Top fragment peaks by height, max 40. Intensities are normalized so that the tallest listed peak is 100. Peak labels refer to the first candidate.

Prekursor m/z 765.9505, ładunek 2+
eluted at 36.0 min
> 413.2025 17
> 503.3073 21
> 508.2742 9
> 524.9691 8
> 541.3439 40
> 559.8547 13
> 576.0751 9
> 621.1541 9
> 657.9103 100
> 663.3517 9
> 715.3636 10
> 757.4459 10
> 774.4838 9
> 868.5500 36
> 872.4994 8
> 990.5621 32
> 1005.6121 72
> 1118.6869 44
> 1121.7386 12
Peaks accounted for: 868.5500 = y8; 1005.6121 = y9 +H; 503.3073 = y9(2+); 1118.6869 = y10 +I; 559.8547 = y10(2+); 657.9103 = y12(2+) +PV; 413.2025 = b4; 663.3517 = b6 +IH; 990.5621 = b9 +TLL; 508.2742 = b5-H2O; 757.4459 = p-NH3(2+)
Peptide matches:
1) SEPVIHTLLPLSPK, 0.90
Mods: none; Chemical formula: C71H119N17O20; Calculated mass: 1529.8817 Da; Precursor mass error: +3.1 ppm; Matched intensity: 77%; Cleavages seen: 5 of 13; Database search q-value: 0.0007

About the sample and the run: The sample is from Arabidopsis thaliana. Sample details: strain: Col-0; time: 2.5 weeks growth; medium: soil, 16 hour photoperiod. The peptides come from proteins digested with trypsin. Note that the instrument was Q Exactive.